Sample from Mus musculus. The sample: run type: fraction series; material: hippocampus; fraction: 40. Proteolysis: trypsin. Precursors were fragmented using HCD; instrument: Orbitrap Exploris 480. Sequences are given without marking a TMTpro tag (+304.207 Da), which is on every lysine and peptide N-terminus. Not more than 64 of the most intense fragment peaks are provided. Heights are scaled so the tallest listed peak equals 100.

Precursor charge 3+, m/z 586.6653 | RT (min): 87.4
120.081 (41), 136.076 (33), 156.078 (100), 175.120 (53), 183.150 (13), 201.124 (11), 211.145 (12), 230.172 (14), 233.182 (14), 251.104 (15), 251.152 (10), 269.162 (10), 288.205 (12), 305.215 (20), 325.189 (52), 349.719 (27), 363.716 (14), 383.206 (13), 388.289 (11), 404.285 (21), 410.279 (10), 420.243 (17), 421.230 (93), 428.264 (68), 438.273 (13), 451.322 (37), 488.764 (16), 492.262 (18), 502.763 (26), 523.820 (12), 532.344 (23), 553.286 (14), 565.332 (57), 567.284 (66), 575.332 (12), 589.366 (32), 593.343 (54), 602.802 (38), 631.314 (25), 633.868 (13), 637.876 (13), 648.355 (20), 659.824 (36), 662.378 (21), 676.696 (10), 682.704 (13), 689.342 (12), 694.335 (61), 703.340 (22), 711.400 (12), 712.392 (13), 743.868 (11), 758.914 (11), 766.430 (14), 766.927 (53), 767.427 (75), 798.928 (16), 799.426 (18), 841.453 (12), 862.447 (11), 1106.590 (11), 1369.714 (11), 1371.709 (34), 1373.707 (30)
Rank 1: DLDKADGM(+15.99)IR [90%]
Modifications: oxidation on M8
Elemental formula: C62[13C]14H130N16[15N]4O24S
Theoretical neutral mass: 1756.9639 Da
Mass error: +5.8 ppm
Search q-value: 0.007
Organism: Mus musculus
Precursor neutral mass: 1756.974 Da
Labelled peaks:
120.081 41 n/a
136.076 33 n/a
156.078 100 n/a
175.120 53 y1
183.150 13 n/a
201.124 11 n/a
211.145 12 n/a
230.172 14 n/a
233.182 14 n/a
251.104 15 n/a
251.152 10 n/a
269.162 10 n/a
288.205 12 y2
305.215 20 whole tag
325.189 52 n/a
349.719 27 n/a
363.716 14 n/a
383.206 13 n/a
388.289 11 n/a
404.285 21 n/a
410.279 10 n/a
420.243 17 b1
421.230 93 n/a
428.264 68 y4-CH4SO
438.273 13 n/a
451.322 37 n/a
488.764 16 n/a
492.262 18 y4
502.763 26 n/a
523.820 12 n/a
532.344 23 n/a
553.286 14 n/a
565.332 57 precursor-CH4SO 3+
567.284 66 n/a
575.332 12 n/a
589.366 32 n/a
593.343 54 n/a
602.802 38 n/a
631.314 25 n/a
633.868 13 b6 2+
637.876 13 n/a
648.355 20 b3
659.824 36 n/a
662.378 21 b7 2+
676.696 10 n/a
682.704 13 n/a
689.342 12 n/a
694.335 61 n/a
703.340 22 n/a
711.400 12 n/a
712.392 13 n/a
743.868 11 n/a
758.914 11 n/a
766.430 14 n/a
766.927 53 n/a
767.427 75 n/a
798.928 16 n/a
799.426 18 n/a
841.453 12 n/a
862.447 11 n/a
1106.590 11 n/a
1369.714 11 n/a
1371.709 34 n/a
1373.707 30 n/a